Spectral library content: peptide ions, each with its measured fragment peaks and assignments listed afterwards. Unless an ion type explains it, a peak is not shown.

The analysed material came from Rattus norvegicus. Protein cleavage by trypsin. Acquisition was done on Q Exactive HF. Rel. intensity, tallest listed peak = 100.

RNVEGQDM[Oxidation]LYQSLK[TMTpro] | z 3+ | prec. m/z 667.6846
[451.3201, 100] (y1)
[136.0758, 69] (imm. Y)
[946.4048, 44] (b8)
[305.2146, 42] (intact tag)
[799.3701, 42] (b7)
[651.4370, 40] (y3)
[1059.4886, 30] (b9)
[564.4042, 28] (y2)
[499.2619, 20] (b4)
[1031.4938, 20] (a9)
[779.4984, 14] (y4)
[1158.5583, 12] (b10-CH4SO)
Probability: 0.99

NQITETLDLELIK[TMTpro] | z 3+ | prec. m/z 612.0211
[451.3197, 100] (y1)
[564.4037, 60] (y2)
[243.1087, 25] (b2)
[677.4879, 20] (y3)
[915.4411, 18] (b8)
[356.1927, 14] (b3)
[687.3301, 8] (b6)
[215.1389, 8] (int(IT))
[243.1336, 7] (int(LE))
[806.5305, 7] (y4)
[669.3196, 6] (b6-H2O)
[201.1233, 6] (int(LD-CO))
[305.2144, 6] (intact tag)
[229.1182, 6] (int(LD))
[226.0821, 6] (b2-NH3)
[457.2404, 6] (b4)
[330.1658, 5] (int(TLD))
[568.2723, 4] (b5-H2O)
[782.4035, 4] (b7-H2O)
[586.2838, 4] (b5)
Probability: 0.99